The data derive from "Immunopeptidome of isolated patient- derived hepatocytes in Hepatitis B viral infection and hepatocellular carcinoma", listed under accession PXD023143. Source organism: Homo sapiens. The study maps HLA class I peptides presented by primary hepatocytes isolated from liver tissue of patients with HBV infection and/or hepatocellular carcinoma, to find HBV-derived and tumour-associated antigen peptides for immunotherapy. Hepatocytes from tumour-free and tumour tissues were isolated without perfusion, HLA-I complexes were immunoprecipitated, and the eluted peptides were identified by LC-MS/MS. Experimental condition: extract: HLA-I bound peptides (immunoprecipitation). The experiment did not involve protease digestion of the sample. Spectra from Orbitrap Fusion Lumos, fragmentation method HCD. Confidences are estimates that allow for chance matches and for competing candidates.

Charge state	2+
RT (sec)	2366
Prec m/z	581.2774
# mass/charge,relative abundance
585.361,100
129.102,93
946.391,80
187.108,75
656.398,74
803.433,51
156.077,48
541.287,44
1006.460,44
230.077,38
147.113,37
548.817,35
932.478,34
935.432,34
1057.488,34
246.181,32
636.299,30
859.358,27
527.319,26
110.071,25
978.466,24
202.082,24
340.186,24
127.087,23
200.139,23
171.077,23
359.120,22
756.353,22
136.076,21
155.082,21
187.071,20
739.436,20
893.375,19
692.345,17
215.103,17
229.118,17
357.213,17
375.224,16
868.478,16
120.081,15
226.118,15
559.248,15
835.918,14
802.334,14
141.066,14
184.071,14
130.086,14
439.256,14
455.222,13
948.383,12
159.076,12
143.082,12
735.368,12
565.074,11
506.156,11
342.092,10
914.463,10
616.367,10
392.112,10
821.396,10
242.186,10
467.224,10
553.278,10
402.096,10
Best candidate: NDEM[+15.9949]APIEVK, probability 0.99
Elemental formula: C48H80N12O19S
Matched intensity: 40%
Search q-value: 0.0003
Taxon: Homo sapiens
Peak identities: y_1-18 129.102, y_1-17 130.086, y_1 147.113, a_2 202.082, b_2 230.077, y_2 246.181, internal PIE 340.186, b_3-17 342.092, y_3-18 357.213, b_3 359.120, y_3 375.224, internal DEM[+15.9949] 392.112, internal PIEV 439.256, b_4 506.156, y_5 585.361, y_6 656.398, y_7-64 739.436, y_7 803.433, y_8-64 868.478, y_8-18 914.463, y_8 932.478